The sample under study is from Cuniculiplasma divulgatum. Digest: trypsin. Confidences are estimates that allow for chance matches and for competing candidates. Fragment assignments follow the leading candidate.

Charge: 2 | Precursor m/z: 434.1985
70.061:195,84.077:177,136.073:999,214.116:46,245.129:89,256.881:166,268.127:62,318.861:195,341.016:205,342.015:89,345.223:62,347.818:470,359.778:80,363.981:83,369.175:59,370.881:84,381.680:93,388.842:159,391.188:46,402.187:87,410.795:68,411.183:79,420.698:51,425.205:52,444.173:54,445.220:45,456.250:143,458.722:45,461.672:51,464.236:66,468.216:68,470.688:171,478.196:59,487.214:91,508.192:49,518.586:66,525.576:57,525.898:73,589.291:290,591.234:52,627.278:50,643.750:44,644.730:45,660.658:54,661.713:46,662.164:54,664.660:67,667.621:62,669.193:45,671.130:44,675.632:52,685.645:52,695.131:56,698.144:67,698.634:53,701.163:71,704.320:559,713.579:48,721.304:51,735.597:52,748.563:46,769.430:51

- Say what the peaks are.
  345.223 y3
589.291 y5
704.320 y6
456.250 y4-18
136.073 imm(Y)

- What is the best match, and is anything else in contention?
  YDDEGIR
Conf.: highly likely
Next best: -